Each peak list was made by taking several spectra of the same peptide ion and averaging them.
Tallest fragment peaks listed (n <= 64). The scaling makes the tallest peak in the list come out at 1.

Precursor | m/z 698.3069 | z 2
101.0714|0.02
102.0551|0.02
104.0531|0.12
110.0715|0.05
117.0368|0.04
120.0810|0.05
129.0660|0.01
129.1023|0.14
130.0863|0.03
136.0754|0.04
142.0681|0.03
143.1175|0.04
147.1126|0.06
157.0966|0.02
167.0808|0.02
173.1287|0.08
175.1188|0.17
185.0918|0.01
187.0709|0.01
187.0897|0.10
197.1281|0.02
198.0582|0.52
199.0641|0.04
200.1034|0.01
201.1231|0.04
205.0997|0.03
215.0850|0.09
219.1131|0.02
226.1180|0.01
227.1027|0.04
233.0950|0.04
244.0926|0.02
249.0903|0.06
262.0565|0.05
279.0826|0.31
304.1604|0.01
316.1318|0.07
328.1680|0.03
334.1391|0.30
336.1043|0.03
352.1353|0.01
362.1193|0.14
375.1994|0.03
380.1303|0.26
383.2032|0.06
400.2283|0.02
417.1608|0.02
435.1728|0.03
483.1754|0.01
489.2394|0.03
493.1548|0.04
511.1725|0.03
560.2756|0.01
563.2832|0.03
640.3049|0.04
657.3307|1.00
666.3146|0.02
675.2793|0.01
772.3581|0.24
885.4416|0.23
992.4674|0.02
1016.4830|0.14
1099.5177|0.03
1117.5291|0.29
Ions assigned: 175.1188 y1; 304.1604 y2; 375.1994 y3; 489.2394 y4; 560.2756 y5; 657.3307 y6; 772.3581 y7; 885.4416 y8; 1016.4830 y9; 1117.5291 y10; 279.0826 b2; 380.1303 b3; 511.1725 b4; 640.3049 y6-NH3; 1099.5177 y10-H2O; 215.0850 b2-CH4SO; 316.1318 b3-CH4SO; 362.1193 b3-H2O; 493.1548 b4-H2O; 675.2793 b6-CH4SO; 352.1353 a3; 483.1754 a4; 666.3146 p-CH4SO++; 205.0997 int. TM-CO; 233.0950 int. TM; 249.0903 int. M(ox)T; 102.0551 imm. E; 104.0531 imm. M
Best hit: MM(ox)TMLDPANAER (favoured, 70%); or M(ox)MTMLDPANAER (outside chance, 30%)
Protein: UPF0304 protein YfbU (yfbU, P0A8W8) | Protein's organism: Escherichia coli

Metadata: This one is from Escherichia coli. Frag. method: HCD.